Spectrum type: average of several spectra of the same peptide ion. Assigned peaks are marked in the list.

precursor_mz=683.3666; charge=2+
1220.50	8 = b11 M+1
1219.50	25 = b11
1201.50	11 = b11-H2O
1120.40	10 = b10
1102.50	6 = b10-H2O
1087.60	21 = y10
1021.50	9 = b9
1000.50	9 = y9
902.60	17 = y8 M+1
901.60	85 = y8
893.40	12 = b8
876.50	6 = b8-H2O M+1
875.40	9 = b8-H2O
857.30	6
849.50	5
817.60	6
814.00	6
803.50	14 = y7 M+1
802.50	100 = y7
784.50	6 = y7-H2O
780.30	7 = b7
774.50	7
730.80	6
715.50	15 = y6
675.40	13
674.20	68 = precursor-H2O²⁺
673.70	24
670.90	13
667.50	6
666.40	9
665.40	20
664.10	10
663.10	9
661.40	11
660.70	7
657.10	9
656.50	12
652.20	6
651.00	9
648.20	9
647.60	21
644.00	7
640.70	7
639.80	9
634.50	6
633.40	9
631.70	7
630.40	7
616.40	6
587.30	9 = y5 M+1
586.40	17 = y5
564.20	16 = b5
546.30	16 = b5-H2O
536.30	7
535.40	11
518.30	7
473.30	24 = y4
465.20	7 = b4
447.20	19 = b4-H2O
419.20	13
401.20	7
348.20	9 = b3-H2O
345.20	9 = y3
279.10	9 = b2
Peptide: YDSVVSELQVVK
Estimated confidence: 99%
Lower-ranked matches: n/a
PTMs: none
Molecular formula: C61H100N14O21
Backbone bonds with an ion: 10 of 11
Source protein: Nucleoporin alm1 (alm1, Q9UTK5)
Protein's organism: Schizosaccharomyces pombe

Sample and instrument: The specimen is from Schizosaccharomyces pombe. These are CID spectra. Low-resolution MS/MS; allow 0.5 m/z on fragment masses.